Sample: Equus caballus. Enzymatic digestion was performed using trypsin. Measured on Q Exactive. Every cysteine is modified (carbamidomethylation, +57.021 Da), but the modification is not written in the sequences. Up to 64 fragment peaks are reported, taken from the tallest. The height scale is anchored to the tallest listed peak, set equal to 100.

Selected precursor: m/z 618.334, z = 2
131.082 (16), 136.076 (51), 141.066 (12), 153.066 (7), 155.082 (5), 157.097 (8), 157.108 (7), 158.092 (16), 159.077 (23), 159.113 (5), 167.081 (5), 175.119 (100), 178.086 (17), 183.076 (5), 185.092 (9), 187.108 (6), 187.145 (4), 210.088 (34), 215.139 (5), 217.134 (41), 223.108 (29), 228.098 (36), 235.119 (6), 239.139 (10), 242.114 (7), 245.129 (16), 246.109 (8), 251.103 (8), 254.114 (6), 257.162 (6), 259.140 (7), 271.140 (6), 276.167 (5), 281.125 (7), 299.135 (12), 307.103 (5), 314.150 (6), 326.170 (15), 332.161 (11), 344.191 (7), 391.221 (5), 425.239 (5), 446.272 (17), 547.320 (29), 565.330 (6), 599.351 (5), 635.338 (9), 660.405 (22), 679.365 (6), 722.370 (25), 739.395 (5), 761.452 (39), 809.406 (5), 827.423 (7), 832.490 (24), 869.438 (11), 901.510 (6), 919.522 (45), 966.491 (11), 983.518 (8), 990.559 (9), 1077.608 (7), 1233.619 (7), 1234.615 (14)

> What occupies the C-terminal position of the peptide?
Arginine, symbol R.

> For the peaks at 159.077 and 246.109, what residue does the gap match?
Taking the difference yields 87.032, in agreement with serine (S), residue mass 87.032.

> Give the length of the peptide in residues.
Residue count: 13.

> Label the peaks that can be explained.
175.119	y1
276.167	y2
446.272	y4
547.320	y5
660.405	y6
761.452	y7
832.490	y8
919.522	y9
990.559	y10
159.077	b2
246.109	b3
157.108	y1-18
158.092	y1-17
259.140	y2-17
901.510	y9-18
141.066	b2-18
228.098	b3-18
299.135	b4-18
131.082	a2
187.145	int(TL-28)
215.139	int(TL)

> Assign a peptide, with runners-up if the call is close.
GTSASATLTGLTR
Estimated probability: 99%

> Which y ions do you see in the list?
y1, y2, y4, y5, y6, y7, y8, y9 and y10.